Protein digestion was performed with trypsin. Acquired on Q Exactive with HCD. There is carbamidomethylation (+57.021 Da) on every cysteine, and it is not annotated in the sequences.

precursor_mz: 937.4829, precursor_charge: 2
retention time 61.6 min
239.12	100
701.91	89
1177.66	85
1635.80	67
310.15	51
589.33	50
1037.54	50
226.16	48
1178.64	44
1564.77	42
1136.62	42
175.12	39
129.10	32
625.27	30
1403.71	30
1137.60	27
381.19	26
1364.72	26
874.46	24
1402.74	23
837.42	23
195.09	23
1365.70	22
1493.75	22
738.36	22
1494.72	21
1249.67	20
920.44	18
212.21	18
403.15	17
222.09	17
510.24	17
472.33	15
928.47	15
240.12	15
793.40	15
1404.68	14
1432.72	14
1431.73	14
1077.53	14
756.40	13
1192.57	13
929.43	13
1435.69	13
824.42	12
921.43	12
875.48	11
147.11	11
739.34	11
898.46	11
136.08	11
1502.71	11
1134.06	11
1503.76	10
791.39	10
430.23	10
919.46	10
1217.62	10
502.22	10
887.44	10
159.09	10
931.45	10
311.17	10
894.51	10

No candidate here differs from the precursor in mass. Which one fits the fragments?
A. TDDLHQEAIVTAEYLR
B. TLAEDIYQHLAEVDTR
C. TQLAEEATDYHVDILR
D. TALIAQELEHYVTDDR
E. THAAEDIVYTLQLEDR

The answer is E, THAAEDIVYTLQLEDR. The number of matched b and y ions is 1 for A, 1 for B, 1 for C, 2 for D and 15 for E.

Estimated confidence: 99%
Peak annotations:
m/z 239.12: b2
m/z 1635.80: y14
m/z 310.15: b3
m/z 1037.54: y8
m/z 1564.77: y13
m/z 1136.62: y9
m/z 175.12: y1
m/z 625.27: b6
m/z 381.19: b4
m/z 1364.72: y11
m/z 874.46: y7
m/z 837.42: b8
m/z 1493.75: y12
m/z 738.36: b7
m/z 1249.67: y10
m/z 510.24: b5
m/z 928.47: precursor-H2O(2+)
m/z 756.40: y6-NH3
m/z 136.08: imm Y